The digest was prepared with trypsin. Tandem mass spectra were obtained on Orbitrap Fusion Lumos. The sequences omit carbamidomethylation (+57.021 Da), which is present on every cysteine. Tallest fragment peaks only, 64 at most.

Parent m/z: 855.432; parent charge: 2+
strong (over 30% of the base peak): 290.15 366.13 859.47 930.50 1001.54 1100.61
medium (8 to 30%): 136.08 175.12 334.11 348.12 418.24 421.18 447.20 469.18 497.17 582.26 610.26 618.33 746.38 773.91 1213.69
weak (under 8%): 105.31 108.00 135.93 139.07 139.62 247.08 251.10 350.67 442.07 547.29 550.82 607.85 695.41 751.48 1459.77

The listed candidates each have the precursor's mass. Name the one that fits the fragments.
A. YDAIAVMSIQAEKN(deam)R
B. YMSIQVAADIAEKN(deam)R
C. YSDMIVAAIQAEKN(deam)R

C, which is YSDMIVAAIQAEKN(deam)R.

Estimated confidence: near certain
Peak assignments: 1100.61 y10, 1001.54 y9, 366.13 b3, 930.50 y8, 290.15 y2, 859.47 y7, 497.17 b4, 1213.69 y11, 136.08 imm Y, 746.38 y6, 175.12 y1, 447.20 internal SDMI, 618.33 y5, 469.18 a4, 582.26 a5, 418.24 y3, 610.26 b5, 334.11 internal SDM, 348.12 b3-H2O, 773.91 y14²⁺, 547.29 y4, 251.10 b2, 247.08 internal DM, 1459.77 y13